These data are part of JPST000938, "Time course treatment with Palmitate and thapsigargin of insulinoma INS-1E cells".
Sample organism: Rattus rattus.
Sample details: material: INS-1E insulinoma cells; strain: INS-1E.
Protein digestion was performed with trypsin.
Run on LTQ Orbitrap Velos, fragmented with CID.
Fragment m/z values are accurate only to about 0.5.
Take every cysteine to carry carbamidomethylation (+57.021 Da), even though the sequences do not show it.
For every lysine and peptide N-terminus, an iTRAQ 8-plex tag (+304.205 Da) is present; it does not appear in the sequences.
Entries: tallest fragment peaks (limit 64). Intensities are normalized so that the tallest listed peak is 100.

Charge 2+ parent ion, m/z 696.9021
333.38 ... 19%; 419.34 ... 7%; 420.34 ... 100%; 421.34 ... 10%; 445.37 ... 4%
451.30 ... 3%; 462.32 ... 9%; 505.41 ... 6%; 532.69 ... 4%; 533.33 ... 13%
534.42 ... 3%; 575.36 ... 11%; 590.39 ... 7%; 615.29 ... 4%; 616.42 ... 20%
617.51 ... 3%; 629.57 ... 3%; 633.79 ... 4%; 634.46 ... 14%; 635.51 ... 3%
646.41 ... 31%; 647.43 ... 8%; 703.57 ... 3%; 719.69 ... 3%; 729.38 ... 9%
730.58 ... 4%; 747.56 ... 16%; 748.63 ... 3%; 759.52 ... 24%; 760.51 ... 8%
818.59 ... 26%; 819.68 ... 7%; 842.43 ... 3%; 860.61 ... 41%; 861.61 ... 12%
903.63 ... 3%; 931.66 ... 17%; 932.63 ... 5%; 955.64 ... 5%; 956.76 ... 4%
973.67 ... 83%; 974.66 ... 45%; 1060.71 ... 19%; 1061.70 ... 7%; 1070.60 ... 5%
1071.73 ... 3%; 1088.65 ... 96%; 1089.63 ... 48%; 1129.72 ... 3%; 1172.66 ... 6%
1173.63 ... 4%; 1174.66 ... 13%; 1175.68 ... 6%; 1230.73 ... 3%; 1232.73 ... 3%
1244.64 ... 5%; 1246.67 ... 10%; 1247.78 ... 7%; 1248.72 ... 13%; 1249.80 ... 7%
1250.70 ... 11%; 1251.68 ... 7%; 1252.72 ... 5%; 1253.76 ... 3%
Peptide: DLTIAIESAR (secure, 99%)
Modified residues: only the fixed ones | Chemical formula: C53[13C]7H105N16[15N]O20 | Monoisotopic mass: 1391.7927 Da | Matched intensity: 67% | Cleavages seen: 7 of 9 | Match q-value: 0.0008 | Protein: H(+)/Cl(-) exchange transporter 3 (Clcn3, P51792) | Location: 711-720 | Precursor neutral mass: 1391.790 Da | Residues whose order the peaks leave open: S8-R10
Peaks accounted for:
mz,ion
333.38,y(3)
420.34,b(1)
421.34,b(1) M+1
445.37,y(4)-NH3
462.32,y(4)
505.41,a(2)
533.33,b(2)
534.42,b(2) M+1
575.36,y(5)
616.42,b(3)-H2O
617.51,b(3)-H2O M+1
634.46,b(3)
635.51,b(3) M+1
646.41,y(6)
647.43,y(6) M+1
719.69,a(4)
729.38,b(4)-H2O
730.58,b(4)-H2O M+1
747.56,b(4)
748.63,b(4) M+1
759.52,y(7)
760.51,y(7) M+1
818.59,b(5)
819.68,b(5) M+1
860.61,y(8)
861.61,y(8) M+1
903.63,a(6)
931.66,b(6)
932.63,b(6) M+1
955.64,y(9)-H2O
973.67,y(9)
974.66,y(9) M+1
1060.71,b(7)
1061.70,b(7) M+1
1129.72,b(8)-H2O